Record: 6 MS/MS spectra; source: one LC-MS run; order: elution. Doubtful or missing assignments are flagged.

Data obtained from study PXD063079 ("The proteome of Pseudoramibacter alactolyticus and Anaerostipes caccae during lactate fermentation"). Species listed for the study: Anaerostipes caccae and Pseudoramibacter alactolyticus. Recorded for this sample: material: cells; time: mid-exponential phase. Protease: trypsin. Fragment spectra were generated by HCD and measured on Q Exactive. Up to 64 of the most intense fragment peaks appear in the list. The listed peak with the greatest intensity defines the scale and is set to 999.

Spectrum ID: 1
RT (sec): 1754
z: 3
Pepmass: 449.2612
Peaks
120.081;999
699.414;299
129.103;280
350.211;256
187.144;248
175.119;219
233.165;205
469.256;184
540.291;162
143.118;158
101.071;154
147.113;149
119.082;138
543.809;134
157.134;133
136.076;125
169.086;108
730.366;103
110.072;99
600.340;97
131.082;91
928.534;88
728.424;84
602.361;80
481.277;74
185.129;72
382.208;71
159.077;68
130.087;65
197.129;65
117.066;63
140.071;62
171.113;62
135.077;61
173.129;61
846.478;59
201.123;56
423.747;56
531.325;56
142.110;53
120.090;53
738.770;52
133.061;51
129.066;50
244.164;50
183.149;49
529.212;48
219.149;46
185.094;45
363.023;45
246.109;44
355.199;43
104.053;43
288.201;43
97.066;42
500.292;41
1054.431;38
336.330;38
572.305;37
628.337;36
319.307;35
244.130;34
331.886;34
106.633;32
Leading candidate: QTGIVFPADKIR via the M+1 peak - 99%
Peak labels: 101.071 is a1 | 120.081 is Imm-F | 175.119 is y1 | 288.201 is y2 | 350.211 is y6²⁺ | 382.208 is b4-H2O | 423.747 is y7²⁺ | 481.277 is b5-H2O | 531.325 is y4 | 600.340 is y11-NH3²⁺ | 602.361 is y5 | 699.414 is y6 | 846.478 is y7 | 928.534 is y8-NH3

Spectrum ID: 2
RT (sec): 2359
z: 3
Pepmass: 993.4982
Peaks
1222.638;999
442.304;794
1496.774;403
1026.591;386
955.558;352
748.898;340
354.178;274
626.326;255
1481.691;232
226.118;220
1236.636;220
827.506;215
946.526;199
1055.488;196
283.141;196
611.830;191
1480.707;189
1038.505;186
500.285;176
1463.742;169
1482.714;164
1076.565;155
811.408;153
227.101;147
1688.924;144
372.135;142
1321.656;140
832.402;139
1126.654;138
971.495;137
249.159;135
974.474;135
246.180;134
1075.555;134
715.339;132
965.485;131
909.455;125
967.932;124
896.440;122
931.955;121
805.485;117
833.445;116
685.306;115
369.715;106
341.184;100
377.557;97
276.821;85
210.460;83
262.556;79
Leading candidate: AGKKN[Deamidated]GYLIEGMGC[Carbamidomethyl]PGGC[Carbamidomethyl]VAGAGTNIPVVK via the M+2 peak - 90%
Peak labels: 246.180 is y2 | 372.135 is internal GC[Carbamidomethyl]PG | 442.304 is y4 | 500.285 is b5 | 748.898 is y16²⁺ | 827.506 is y8 | 833.445 is b8 | 946.526 is b9 | 955.558 is y10 | 1026.591 is y11 | 1480.707 is b14 | 1496.774 is y16

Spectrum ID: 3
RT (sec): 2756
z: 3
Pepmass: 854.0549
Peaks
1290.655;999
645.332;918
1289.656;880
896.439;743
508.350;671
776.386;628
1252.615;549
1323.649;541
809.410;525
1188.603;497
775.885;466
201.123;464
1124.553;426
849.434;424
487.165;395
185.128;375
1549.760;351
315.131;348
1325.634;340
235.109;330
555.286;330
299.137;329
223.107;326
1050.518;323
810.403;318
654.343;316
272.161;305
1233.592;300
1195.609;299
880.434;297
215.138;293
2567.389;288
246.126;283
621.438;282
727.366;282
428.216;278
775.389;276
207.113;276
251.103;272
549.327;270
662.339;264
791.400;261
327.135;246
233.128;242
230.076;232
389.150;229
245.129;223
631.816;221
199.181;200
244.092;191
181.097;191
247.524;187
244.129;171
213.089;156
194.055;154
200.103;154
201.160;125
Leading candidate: YYC[Carbamidomethyl]LDM[Oxidation]FPYPSGSGLHVGHWR via the M+2 peak - 90%
Peak labels: 299.137 is a2 | 327.135 is b2 | 389.150 is internal C[Carbamidomethyl]LD | 487.165 is b3 | 555.286 is y4 | 645.332 is y12²⁺ | 654.343 is y5 | 775.389 is y14²⁺ | 775.885 is y14²⁺ M+1 | 776.386 is y14²⁺ M+2 | 791.400 is y6 | 1289.656 is y12 | 1290.655 is y12 M+1 | 1549.760 is y14

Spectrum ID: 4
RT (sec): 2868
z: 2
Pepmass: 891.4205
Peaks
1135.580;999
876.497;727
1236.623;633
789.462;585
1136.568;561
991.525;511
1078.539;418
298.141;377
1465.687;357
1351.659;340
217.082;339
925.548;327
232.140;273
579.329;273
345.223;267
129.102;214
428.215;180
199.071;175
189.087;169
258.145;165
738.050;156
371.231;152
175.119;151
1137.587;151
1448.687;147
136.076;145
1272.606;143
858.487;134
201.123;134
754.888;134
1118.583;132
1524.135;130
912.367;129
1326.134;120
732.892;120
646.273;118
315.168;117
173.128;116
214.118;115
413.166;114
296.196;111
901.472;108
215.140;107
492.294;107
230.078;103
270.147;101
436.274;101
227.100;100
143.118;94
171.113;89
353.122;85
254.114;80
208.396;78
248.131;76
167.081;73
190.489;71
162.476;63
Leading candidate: DTVNDTGSDSPLSFLGR via the M+1 peak - 99%
Peak labels: 143.118 is internal LG-CO | 171.113 is internal LG | 173.128 is internal TV-CO | 175.119 is y1 | 189.087 is a2 | 199.071 is b2-H2O | 201.123 is internal TV | 214.118 is internal VN | 217.082 is b2 | 230.078 is internal ND | 232.140 is y2 | 298.141 is b3-H2O | 315.168 is internal TVN | 345.223 is y3 | 413.166 is b4-NH3 | 492.294 is y4 | 579.329 is y5 | 646.273 is b6 | 789.462 is y7 | 858.487 is y8-H2O | 876.497 is y8 | 991.525 is y9 | 1078.539 is y10 | 1135.580 is y11 | 1236.623 is y12 | 1351.659 is y13 | 1448.687 is y14-NH3 | 1465.687 is y14

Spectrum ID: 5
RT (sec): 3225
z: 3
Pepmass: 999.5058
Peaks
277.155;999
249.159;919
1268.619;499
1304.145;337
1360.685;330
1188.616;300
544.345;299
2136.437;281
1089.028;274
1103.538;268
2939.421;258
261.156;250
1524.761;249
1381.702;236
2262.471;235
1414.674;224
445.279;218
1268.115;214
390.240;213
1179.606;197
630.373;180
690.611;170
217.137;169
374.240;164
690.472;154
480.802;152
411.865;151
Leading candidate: LYIAC[Carbamidomethyl]GISGATQHVSGIMN[Deamidated]SDYIVAINK - 45%; alternatively LYIAC[Carbamidomethyl]GISGATQ[Deamidated]HVSGIMNSDYIVAINK - 25%; alternatively other - 30%
Peak labels for the leading candidate: 249.159 is a2 | 261.156 is y2 | 277.155 is b2 | 374.240 is y3 | 390.240 is b3 | 445.279 is y4 | 544.345 is y5 | 1103.538 is y21²⁺ | 1179.606 is y23-H2O²⁺ | 1188.616 is y23²⁺ | 1268.115 is b24-NH3²⁺ | 1268.619 is y11 | 1304.145 is y25²⁺ | 1360.685 is y26²⁺ | 1381.702 is y12

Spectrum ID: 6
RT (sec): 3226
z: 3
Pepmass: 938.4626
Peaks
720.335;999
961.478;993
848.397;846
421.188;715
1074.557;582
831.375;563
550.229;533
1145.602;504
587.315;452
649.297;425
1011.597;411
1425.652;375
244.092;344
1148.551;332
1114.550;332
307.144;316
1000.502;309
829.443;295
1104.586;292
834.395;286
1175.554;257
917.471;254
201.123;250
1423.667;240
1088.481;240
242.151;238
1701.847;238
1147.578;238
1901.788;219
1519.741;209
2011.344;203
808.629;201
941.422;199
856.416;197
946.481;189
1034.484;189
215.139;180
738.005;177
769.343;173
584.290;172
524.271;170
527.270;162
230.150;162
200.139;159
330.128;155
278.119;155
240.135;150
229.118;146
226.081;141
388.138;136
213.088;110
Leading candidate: ITKEIQDGDFFENEALLQAVENC[Carbamidomethyl]K via the M+2 peak - 98%
Peak labels: 201.123 is internal VE-CO | 215.139 is b2 | 229.118 is internal VE | 230.150 is internal TK | 242.151 is internal IQ | 244.092 is internal QD | 307.144 is y2 | 421.188 is y3 | 550.229 is y4 | 649.297 is y5 | 720.335 is y6 | 831.375 is y7-NH3 | 848.397 is y7 | 961.478 is y8 | 1000.502 is b9 | 1074.557 is y9 | 1145.602 is y10 | 1147.578 is b10 | 1423.667 is b12